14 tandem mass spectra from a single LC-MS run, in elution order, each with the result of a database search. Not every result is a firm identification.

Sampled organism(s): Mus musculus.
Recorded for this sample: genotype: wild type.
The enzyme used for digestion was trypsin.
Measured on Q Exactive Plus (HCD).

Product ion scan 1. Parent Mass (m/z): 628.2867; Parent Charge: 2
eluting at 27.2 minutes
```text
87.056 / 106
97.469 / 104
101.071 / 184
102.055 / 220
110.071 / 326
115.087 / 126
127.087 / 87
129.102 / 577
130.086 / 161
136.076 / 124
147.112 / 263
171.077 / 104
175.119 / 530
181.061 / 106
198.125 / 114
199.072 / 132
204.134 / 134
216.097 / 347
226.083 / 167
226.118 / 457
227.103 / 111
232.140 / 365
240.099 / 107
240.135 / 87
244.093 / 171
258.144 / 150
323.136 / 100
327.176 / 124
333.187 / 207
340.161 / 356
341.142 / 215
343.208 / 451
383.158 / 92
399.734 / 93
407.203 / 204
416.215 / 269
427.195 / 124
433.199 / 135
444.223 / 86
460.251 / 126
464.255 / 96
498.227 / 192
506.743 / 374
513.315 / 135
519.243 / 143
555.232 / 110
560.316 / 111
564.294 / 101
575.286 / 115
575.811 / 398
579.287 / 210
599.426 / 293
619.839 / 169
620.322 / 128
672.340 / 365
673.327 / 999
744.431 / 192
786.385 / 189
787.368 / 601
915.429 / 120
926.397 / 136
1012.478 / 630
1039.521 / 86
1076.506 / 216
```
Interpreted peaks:
  175.119 y1
  333.187 y3
  575.286 y6
  672.340 y7
  787.368 y8
  915.429 y9
  1012.478 y10
  506.743 y10 2+
  244.093 b2
  341.142 b3
  498.227 y10-NH3 2+
  226.083 b2-H2O
  323.136 b3-H2O
  87.056 a1
  216.097 a2
  226.118 PGA internal
  340.161 PGAN internal
  427.195 PGANS internal
  101.071 immonium Q
  102.055 immonium E
Best hit: NEPQN[Deamidated]PGANSAR
Confidence: 60%
Other contenders: NEPQNPGAN[Deamidated]SAR (20%); NEPQ[Deamidated]NPGANSAR (20%)
Same sequence; the site is what is uncertain.

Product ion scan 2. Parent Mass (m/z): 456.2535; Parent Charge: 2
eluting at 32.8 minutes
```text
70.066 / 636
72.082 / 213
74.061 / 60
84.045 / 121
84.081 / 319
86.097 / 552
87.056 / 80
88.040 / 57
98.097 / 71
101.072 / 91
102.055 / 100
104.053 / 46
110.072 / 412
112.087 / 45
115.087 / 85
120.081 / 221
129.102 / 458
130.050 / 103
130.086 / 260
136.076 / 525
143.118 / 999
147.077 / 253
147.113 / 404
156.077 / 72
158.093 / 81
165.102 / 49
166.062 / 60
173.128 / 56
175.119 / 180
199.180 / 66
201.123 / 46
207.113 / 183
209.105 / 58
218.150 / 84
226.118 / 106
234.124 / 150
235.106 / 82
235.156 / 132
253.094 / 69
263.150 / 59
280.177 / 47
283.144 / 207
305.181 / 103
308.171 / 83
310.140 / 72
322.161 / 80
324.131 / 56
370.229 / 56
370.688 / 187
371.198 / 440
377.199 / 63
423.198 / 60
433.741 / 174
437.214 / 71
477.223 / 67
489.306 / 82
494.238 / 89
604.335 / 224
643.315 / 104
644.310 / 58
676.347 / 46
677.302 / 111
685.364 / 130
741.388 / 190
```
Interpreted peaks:
  147.113 y1
  218.150 y2
  305.181 y3
  489.306 y5
  604.335 y6
  741.388 y7
  371.198 y7 2+
  308.171 b2
  423.198 b3
  494.238 b4
  129.102 y1-H2O
  130.086 y1-NH3
  201.123 y2-NH3
  676.347 b6-H2O
  143.118 a1
  280.177 a2
  324.131 HDA internal
  437.214 HDAL internal
  84.081 immonium K-NH3
  86.097 immonium L/I
  88.040 immonium D
  110.072 immonium H
Best hit: [Carbamidomethyl]-LHDALSAK
Confidence: 90%
Other contenders: -
Matched intensity: 49%

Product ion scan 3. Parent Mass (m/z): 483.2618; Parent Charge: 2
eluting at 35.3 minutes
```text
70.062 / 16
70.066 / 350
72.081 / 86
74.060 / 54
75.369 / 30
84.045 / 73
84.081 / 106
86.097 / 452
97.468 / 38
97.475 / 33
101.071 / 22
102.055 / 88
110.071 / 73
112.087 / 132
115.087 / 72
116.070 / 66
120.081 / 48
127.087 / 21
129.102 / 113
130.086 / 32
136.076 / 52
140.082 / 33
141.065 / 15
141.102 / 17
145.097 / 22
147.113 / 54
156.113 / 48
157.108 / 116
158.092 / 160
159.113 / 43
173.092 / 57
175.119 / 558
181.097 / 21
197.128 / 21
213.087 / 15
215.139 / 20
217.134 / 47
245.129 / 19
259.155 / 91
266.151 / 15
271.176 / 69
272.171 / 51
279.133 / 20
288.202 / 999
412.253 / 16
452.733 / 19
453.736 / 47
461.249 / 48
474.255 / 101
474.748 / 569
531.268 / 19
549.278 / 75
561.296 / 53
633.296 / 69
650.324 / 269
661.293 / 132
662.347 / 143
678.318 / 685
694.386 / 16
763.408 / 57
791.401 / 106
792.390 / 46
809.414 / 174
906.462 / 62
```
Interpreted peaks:
  175.119 y1
  288.202 y2
  561.296 y5
  662.347 y6
  809.414 y7
  549.278 b5
  678.318 b6
  791.401 b7
  157.108 y1-H2O
  158.092 y1-NH3
  271.176 y2-NH3
  792.390 y7-NH3
  531.268 b5-H2O
  661.293 b6-NH3
  650.324 a6
  763.408 a7
  474.255 p-H2O 2+
  474.748 p-NH3 2+
  74.060 immonium T
  84.045 immonium E-H2O
  86.097 immonium L/I
  102.055 immonium E
  112.087 immonium R-NH3
  120.081 immonium F
Best hit: RFTGSEIR
Confidence: 99%
Other contenders: -
Matched intensity: 72%

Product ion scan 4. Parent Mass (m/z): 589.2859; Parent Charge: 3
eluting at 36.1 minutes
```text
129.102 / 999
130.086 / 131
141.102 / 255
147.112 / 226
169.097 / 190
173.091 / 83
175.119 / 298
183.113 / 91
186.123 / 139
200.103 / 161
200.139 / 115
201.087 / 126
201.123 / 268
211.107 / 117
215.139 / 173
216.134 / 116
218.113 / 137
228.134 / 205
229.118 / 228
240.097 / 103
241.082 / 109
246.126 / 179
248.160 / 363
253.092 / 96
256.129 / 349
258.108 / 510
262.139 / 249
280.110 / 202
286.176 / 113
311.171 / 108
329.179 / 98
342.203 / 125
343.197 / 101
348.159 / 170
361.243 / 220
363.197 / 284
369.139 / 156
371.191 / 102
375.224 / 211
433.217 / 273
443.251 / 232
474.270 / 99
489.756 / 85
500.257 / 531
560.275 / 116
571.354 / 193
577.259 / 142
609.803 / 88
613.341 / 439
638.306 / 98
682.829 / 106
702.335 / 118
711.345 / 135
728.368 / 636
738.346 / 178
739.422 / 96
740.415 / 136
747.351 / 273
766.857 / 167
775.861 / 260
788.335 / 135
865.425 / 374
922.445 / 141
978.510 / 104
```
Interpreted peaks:
  175.119 y1
  363.197 y3
  500.257 y4
  613.341 y5
  728.368 y6
  865.425 y7
  433.217 y7 2+
  978.510 y8
  489.756 y8 2+
  682.829 y11 2+
  747.351 y12 2+
  560.275 y13 3+
  788.335 b6
  577.259 b9 2+
  702.335 b11 2+
  711.345 y6-NH3
  738.346 y12-H2O 2+
  256.129 b2-NH3
  371.191 QEL internal
Best hit: SK[Carbamidomethyl]EEQELHDIHSTR
Confidence: 20%
Other contenders: [Carbamidomethyl]-SKEEQELHDIHSTR (20%); SKE[Carbamidomethyl]EQELHDIHSTR (15%); SKEE[Carbamidomethyl]QELHDIHSTR (10%)
Same sequence; the site is what is uncertain.

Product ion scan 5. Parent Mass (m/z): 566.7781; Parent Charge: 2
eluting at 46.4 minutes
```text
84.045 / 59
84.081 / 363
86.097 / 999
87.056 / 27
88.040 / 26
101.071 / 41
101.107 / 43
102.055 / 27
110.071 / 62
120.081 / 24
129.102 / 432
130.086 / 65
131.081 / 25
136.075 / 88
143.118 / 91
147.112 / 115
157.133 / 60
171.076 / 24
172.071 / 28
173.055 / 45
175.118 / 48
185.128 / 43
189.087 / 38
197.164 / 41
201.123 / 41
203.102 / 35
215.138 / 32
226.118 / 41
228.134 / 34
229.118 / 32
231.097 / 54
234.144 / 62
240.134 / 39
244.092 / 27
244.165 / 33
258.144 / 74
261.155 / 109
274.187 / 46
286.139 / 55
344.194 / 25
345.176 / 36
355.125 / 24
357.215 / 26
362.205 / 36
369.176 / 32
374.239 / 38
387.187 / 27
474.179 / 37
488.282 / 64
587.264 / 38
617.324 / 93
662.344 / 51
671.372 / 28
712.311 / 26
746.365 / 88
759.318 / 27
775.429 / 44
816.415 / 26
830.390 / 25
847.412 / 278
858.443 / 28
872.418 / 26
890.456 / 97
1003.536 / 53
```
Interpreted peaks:
  147.112 y1
  261.155 y2
  374.239 y3
  488.282 y4
  617.324 y5
  746.365 y6
  847.412 y7
  173.055 b2
  286.139 b3
  387.187 b4
  759.318 b7
  129.102 y1-H2O
  130.086 y1-NH3
  357.215 y3-NH3
  830.390 y7-NH3
  369.176 b4-H2O
  88.040 a1
  258.144 a3
  203.102 TE-CO internal
  215.138 IT internal
  228.134 NL internal
  231.097 TE internal
  244.092 EN internal
  474.179 TEEN internal
  84.045 immonium E-H2O
  84.081 immonium K-NH3
  86.097 immonium L/I
  87.056 immonium N
  101.107 immonium K
  102.055 immonium E
Best hit: N[Deamidated]GITEENLNK
Confidence: 98%
Other contenders: -
Matched intensity: 70%

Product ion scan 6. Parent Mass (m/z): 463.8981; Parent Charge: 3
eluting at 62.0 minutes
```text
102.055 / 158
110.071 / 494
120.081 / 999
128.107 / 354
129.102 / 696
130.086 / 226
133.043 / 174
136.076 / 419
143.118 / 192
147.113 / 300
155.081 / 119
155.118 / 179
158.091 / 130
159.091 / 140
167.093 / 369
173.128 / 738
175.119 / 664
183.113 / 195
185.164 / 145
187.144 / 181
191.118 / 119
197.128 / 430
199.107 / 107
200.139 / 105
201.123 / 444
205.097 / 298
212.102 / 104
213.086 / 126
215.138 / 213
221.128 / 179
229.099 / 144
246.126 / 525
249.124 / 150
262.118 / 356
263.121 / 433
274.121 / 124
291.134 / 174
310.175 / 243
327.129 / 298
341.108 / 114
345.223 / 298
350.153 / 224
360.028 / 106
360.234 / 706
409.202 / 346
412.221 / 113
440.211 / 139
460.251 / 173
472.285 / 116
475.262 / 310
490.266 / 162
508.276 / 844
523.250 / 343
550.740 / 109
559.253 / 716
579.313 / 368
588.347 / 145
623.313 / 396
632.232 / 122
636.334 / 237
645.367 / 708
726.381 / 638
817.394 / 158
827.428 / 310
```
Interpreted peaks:
  175.119 y1
  360.234 y2
  475.262 y3
  588.347 y4
  645.367 y5
  274.121 b2
  632.232 b5
  158.091 y1-NH3
  133.043 a1
  246.126 a2
  102.055 immonium E
Best hit: C[Carbamidomethyl]LEDNLGIDK[Carbamidomethyl]R
Confidence: 75%
Other contenders: -

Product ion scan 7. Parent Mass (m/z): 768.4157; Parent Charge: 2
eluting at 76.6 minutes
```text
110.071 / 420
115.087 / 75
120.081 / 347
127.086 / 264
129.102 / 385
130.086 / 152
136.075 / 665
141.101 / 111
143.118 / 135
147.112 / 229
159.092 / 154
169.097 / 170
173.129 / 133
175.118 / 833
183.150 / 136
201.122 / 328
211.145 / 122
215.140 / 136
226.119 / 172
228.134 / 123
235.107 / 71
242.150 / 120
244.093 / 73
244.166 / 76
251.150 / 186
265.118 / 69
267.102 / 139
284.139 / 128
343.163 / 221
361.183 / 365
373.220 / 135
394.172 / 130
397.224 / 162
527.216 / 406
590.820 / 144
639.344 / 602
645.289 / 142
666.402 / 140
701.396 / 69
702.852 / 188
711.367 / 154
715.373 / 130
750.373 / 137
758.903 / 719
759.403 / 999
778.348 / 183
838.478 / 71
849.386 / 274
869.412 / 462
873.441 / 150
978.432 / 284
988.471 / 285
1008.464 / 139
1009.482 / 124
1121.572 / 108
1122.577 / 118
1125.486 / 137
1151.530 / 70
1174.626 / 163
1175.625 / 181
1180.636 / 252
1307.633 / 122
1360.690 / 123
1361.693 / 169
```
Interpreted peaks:
  175.118 y1
  361.183 y3
  869.412 y8
  711.367 y12 2+
  211.145 b2
  397.224 b3
  666.402 b5
  1174.626 b10
  1360.690 b12
  1121.572 y10-NH3
  1307.633 y11-NH3
  702.852 y12-NH3 2+
  183.150 a2
  758.903 p-H2O 2+
  759.403 p-NH3 2+
  244.093 GEG internal
  159.092 immonium W
  1122.577 y10-NH3 isotope
  1175.625 b10 isotope
  1361.693 b12 isotope
Best hit: LPWIRPQPGEGER picked at isotope +1
Confidence: 99%
Other contenders: -
Matched intensity: 39%

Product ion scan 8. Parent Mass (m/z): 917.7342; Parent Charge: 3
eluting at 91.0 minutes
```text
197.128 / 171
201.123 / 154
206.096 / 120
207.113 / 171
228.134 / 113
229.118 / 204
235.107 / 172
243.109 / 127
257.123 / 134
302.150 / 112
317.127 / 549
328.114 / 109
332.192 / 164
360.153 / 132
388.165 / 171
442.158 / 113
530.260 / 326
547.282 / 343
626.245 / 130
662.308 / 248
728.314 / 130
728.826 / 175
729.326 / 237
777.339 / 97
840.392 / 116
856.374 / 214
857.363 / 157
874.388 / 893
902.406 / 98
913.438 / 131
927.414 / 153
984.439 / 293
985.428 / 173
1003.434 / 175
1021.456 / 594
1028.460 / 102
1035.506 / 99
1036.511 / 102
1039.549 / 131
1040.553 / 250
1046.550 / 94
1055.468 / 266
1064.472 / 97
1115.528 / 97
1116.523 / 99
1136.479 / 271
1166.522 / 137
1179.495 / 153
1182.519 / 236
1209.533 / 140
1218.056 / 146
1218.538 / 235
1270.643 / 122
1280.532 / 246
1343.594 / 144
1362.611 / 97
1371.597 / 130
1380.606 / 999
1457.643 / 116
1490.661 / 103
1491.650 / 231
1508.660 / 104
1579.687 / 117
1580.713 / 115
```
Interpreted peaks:
  332.192 y3
  547.282 y5
  662.308 y6
  777.339 y7
  874.388 y8
  1021.456 y9
  1136.479 y10
  1380.606 y12
  1508.660 y13
  1579.687 y14
  902.406 y16 2+
  1003.434 y18 2+
  1182.519 y22 2+
  317.127 b3
  388.165 b4
  1371.597 b14
  201.123 y2-NH3
  530.260 y5-NH3
  856.374 y8-H2O
  857.363 y8-NH3
  1490.661 y13-H2O
  1491.650 y13-NH3
  1209.533 y23-NH3 2+
  729.326 b8-NH3
  1343.594 a14
  243.109 QN internal
  257.123 GQA internal
  328.114 PDD internal
  360.153 PFD internal
Best hit: MGQAGSTISN[Deamidated]SHAQPFDFPDDSQNAK
Confidence: 95%
Other contenders: -
Matched intensity: 59%

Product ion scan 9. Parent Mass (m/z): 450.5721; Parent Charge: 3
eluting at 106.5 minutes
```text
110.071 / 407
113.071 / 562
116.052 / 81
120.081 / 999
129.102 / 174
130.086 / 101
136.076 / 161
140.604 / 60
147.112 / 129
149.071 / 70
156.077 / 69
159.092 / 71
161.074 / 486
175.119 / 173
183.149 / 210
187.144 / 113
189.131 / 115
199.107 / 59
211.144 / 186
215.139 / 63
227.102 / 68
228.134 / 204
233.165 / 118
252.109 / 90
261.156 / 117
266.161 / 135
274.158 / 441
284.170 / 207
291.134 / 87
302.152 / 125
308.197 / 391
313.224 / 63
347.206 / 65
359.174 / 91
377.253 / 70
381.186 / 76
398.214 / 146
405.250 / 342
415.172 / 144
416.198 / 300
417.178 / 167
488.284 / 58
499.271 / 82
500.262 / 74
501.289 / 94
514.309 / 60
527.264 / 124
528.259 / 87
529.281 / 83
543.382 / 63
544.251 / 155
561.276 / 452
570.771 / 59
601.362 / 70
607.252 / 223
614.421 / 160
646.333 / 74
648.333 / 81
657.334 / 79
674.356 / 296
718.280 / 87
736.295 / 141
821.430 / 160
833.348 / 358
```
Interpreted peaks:
  147.112 y1
  284.170 y2
  398.214 y3
  561.276 y4
  674.356 y5
  821.430 y6
  302.152 b2
  359.174 b3
  416.198 b4
  529.281 b5
  129.102 y1-H2O
  130.086 y1-NH3
  266.161 y2-H2O
  381.186 y3-NH3
  544.251 y4-NH3
  657.334 y5-NH3
  161.074 a1
  274.158 a2
  228.134 IGG internal
  252.109 NH internal
  415.172 YNH internal
  528.259 IYNH internal
  110.071 immonium H
  120.081 immonium F
  136.076 immonium Y
Best hit: [Carbamidomethyl]-MIGGLFIYNHK
Confidence: 70%
Other contenders: -

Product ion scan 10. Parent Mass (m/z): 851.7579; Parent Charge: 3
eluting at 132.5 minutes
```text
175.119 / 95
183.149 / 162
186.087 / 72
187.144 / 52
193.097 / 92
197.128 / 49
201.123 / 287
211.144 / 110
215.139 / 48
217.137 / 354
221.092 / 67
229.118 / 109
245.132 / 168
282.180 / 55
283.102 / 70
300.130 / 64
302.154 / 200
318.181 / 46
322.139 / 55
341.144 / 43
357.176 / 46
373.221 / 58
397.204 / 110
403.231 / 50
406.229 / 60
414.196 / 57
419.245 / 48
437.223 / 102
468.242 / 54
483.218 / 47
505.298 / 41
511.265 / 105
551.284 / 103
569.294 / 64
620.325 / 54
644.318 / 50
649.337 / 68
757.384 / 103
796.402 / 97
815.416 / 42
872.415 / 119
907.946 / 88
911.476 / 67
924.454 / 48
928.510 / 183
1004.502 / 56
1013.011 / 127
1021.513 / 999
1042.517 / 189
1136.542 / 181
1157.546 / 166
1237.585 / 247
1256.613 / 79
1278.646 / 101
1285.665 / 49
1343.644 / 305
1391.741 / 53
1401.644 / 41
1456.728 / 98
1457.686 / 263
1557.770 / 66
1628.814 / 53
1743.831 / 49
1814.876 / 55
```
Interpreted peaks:
  406.229 y4
  505.298 y5
  620.325 y6
  757.384 y7
  872.415 y8
  1042.517 y10
  1157.546 y11
  1256.613 y12
  1343.644 y13
  1456.728 y14
  1557.770 y15
  1628.814 y16
  1743.831 y17
  1814.876 y18
  907.946 y18 2+
  1013.011 y20 2+
  229.118 b2
  357.176 b3
  414.196 b4
  302.154 y6-NH3 2+
  1004.502 y20-NH3 2+
  201.123 a2
  282.180 PIA internal
  300.130 QGN internal
  468.242 PIAN[Deamidated]A internal
  569.294 PIAN[Deamidated]AT internal
Best hit: DLQGNPIAN[Deamidated]ATISVDGIDHDVTSAK picked at isotope +1
Confidence: 90%
Other contenders: -
Matched intensity: 36%

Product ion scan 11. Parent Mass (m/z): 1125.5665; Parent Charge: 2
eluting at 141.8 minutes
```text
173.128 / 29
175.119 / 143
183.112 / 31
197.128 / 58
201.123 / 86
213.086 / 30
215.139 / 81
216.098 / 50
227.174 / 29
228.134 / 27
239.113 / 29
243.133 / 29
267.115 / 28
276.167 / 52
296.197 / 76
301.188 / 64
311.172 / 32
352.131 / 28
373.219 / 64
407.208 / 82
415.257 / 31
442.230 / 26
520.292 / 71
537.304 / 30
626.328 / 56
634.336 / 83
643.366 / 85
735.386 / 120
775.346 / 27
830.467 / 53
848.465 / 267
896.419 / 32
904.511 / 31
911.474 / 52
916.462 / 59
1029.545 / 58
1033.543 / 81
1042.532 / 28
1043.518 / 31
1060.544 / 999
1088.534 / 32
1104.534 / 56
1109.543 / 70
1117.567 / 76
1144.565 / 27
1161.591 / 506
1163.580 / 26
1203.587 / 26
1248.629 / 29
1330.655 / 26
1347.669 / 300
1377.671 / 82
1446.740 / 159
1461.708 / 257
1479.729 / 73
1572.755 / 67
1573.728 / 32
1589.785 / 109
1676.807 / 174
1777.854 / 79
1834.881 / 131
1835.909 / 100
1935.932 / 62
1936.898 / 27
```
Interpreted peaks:
  175.119 y1
  276.167 y2
  407.208 y3
  520.292 y4
  634.336 y5
  735.386 y6
  848.465 y7
  1060.544 y9
  1161.591 y10
  1347.669 y11
  1461.708 y12
  1589.785 y13
  1676.807 y14
  1777.854 y15
  1834.881 y16
  1935.932 y17
  201.123 b2
  415.257 b4
  1088.534 b10
  1042.532 y9-H2O
  1043.518 y9-NH3
  1144.565 y10-NH3
  1330.655 y11-NH3
  1572.755 y13-NH3
  183.112 b2-H2O
  296.197 b3-H2O
  173.128 a2
  197.128 TI-H2O internal
  213.086 PD internal
  215.139 TI internal
  216.098 SQ internal
  228.134 NL internal
Best hit: VTITGTSQNWTPDLTNLMTR picked at isotope +1
Confidence: 99%
Other contenders: -
Matched intensity: 72%

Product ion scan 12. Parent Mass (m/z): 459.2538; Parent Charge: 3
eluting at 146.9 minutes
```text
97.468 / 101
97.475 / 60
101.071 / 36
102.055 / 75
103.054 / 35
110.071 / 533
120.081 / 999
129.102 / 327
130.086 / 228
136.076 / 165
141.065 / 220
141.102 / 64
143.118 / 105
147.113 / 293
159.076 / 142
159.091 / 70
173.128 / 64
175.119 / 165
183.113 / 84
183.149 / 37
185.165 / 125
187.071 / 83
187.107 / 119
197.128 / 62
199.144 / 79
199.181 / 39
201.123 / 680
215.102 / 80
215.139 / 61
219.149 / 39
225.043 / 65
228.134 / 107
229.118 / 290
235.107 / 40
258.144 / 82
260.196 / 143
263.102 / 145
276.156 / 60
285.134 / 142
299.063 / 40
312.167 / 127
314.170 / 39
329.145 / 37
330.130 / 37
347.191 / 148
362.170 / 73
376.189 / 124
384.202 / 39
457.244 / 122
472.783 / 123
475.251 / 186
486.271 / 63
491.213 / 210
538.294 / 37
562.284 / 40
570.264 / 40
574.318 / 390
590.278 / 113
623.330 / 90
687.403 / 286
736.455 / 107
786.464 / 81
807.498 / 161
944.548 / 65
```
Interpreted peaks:
  147.113 y1
  276.156 y2
  347.191 y3
  475.251 y4
  574.318 y5
  687.403 y6
  786.464 y7
  229.118 b2
  376.189 b3
  491.213 b4
  590.278 b5
  129.102 y1-H2O
  130.086 y1-NH3
  258.144 y2-H2O
  457.244 y4-H2O
  201.123 a2
  562.284 a5
  187.107 DV-CO internal
  199.144 VV internal
  215.102 DV internal
  228.134 VQ internal
  235.107 FD-CO internal
  263.102 FD internal
  314.170 DVV internal
  329.145 QAE internal
  362.170 FDV internal
  101.071 immonium Q
  102.055 immonium E
  120.081 immonium F
Best hit: DLFDVVIVQAEK
Confidence: 99%
Other contenders: -
Matched intensity: 61%

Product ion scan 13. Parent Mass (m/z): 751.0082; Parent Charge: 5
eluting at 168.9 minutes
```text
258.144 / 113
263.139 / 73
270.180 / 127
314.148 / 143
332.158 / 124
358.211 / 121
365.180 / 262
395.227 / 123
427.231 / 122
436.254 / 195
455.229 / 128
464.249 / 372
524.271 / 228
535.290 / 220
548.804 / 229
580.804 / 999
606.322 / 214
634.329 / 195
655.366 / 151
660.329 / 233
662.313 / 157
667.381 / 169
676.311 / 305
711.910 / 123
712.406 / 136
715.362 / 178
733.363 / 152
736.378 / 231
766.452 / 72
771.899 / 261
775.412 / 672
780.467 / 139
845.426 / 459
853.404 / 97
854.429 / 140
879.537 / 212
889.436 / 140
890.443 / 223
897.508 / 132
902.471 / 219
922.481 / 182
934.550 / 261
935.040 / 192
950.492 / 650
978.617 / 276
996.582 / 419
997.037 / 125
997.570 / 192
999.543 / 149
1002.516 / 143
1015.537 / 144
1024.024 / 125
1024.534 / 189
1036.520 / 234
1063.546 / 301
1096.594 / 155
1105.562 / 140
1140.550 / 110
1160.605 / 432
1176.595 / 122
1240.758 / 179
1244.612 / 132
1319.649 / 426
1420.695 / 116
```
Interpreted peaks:
  676.311 y6
  889.436 y8
  1002.516 y9
  1244.612 y11
  736.378 y13 2+
  771.899 y14 2+
  845.426 y15 2+
  950.492 y17 2+
  1024.024 y18 2+
  1105.562 y19 2+
  897.508 b9
  996.582 b10
  258.144 y2-H2O
  655.366 b13-H2O 2+
  711.910 b14-H2O 2+
  712.406 b14-NH3 2+
  314.148 PFS-H2O internal
  332.158 PFS internal
  358.211 FPL internal
  890.443 y8 isotope
  1024.534 y18 2+ isotope
Best hit: GLGATLLRDVPFSIVYFPLFANLNQLGRPSSEEK picked at isotope +2
Confidence: 90%
Other contenders: -
Matched intensity: 32%

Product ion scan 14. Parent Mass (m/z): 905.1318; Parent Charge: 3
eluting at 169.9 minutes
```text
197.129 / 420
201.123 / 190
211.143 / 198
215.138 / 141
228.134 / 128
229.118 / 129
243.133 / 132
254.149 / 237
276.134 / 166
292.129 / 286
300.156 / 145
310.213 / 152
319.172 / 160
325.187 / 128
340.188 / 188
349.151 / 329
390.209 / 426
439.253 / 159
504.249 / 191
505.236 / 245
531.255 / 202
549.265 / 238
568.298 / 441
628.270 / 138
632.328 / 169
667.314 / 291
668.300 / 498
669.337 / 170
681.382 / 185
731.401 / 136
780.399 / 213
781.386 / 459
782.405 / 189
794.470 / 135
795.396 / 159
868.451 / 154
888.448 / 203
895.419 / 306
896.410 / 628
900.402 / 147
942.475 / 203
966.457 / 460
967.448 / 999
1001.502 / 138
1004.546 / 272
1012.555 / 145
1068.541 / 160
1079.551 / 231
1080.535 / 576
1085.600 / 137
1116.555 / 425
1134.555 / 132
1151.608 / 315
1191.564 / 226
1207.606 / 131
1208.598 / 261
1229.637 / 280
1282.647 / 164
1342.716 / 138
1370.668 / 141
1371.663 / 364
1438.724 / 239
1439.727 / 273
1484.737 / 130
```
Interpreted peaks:
  319.172 y3
  390.209 y4
  505.236 y5
  668.300 y6
  781.386 y7
  896.410 y8
  967.448 y9
  1080.535 y10
  1208.598 y11
  1371.663 y12
  1484.737 y13
  349.151 b3
  549.265 b5
  888.448 b8
  1116.555 b10
  1229.637 b11
  1342.716 b12
  1191.564 y11-NH3
  531.255 b5-H2O
  201.123 VT internal
  211.143 PL internal
  215.138 LE-CO internal
  228.134 QV internal
  229.118 ID internal
  243.133 LE internal
  292.129 YQ internal
  300.156 LAD internal
  340.188 PLE internal
  568.298 PLEID internal
  681.382 PLEIDI internal
Best hit: YGQVTPLEIDILYQLADLYN[Deamidated]ASGR
Confidence: 98%
Other contenders: -
Matched intensity: 57%